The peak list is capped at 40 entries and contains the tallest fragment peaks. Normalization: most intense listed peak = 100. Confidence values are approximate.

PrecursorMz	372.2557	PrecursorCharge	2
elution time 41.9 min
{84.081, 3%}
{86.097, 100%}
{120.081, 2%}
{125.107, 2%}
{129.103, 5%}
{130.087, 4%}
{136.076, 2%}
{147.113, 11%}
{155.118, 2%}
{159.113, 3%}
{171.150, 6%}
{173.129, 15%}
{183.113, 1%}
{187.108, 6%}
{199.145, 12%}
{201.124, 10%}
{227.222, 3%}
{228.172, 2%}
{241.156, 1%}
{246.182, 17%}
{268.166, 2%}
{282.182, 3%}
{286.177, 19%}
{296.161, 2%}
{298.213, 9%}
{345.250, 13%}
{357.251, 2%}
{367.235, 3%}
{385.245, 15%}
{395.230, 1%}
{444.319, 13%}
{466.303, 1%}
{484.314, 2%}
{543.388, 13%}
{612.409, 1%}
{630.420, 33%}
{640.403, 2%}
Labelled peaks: y1 +K 147.113; y2 +V 246.182; y3 +V 345.250; y4 +V 444.319; y5 +V 543.388; y6 +S 630.420; b2 +LS 201.124; y1-H2O 129.103; y1-NH3 130.087; y2-H2O 228.172; y6-H2O 612.409; b2-H2O 183.113; b3-H2O 282.182; a2 173.129; internal-SV-CO 159.113; internal-VV-CO 171.150; internal-SV 187.108; internal-VV 199.145; internal-SVV-H2O 268.166; internal-SVV 286.177; internal-VVV 298.213; internal-SVVV 385.245; K-NH3 immonium 84.081; L/I immonium 86.097
Proposed peptide: LSVVVVK
Assignment confidence: 99%
Modified residues: none | Formula: C35H66N8O9 | Calculated monoisotopic mass: 742.4953 Da | Bonds covered: 6 of 6 | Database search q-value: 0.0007 | Protein match: Piwi-like protein 1 (piwil1, Q8UVX0) | Position in protein: 732-738 | Measured neutral mass: 742.497 Da | Order not fixed by the main ion series: none

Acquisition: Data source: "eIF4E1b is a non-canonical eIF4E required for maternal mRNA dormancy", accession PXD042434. Derived from Danio rerio. The proteins were cleaved with trypsin. Note that fragmentation was by HCD.